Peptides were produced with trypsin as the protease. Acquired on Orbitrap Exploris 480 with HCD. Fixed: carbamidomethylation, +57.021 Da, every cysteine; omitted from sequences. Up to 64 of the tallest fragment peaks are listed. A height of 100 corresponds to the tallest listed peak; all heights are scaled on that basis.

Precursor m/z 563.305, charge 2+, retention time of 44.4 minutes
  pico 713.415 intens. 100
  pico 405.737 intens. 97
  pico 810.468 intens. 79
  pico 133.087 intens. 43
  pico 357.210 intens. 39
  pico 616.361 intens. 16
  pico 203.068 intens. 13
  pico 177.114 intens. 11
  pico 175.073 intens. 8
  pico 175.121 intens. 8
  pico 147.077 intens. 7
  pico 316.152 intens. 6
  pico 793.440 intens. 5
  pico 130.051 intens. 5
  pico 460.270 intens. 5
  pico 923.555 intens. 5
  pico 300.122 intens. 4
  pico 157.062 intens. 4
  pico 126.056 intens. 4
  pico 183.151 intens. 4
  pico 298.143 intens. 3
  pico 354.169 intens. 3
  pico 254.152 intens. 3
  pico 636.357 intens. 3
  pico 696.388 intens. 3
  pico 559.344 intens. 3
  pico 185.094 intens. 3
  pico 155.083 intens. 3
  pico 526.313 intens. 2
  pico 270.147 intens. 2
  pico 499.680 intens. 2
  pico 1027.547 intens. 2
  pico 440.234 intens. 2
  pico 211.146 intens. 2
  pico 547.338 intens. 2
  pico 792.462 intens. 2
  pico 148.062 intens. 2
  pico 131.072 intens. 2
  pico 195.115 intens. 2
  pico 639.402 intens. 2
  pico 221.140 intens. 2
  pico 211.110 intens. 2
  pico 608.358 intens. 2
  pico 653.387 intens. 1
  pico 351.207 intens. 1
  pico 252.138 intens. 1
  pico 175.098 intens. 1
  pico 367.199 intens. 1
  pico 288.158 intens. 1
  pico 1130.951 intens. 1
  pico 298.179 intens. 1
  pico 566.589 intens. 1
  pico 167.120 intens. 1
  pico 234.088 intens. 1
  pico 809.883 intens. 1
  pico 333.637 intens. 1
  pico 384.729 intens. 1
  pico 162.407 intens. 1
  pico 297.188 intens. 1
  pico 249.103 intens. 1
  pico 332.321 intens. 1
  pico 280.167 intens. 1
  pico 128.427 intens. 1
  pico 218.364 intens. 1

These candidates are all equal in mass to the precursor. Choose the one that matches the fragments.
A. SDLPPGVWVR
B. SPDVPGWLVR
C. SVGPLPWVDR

Answer: A
Ion matches (b and y): 11 for A, 3 for B and 1 for C.

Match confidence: confident
Peak identities: 713.415 -> y6; 405.737 -> y7(2+); 810.468 -> y7; 357.210 -> y6(2+); 616.361 -> y5; 203.068 -> b2; 175.073 -> a2; 175.121 -> y1; 316.152 -> b3; 793.440 -> y7-NH3; 460.270 -> y3; 923.555 -> y8; 183.151 -> internal-LP-CO; 298.143 -> b3-H2O; 254.152 -> internal-PGV; 636.357 -> internal-PPGVWV; 696.388 -> y6-NH3; 559.344 -> y4; 155.083 -> internal-PG; 440.234 -> internal-PGVW; 211.146 -> internal-LP; 195.115 -> internal-PP; 351.207 -> internal-PPGV; 252.138 -> internal-PPG; 288.158 -> a3; 167.120 -> internal-PP-CO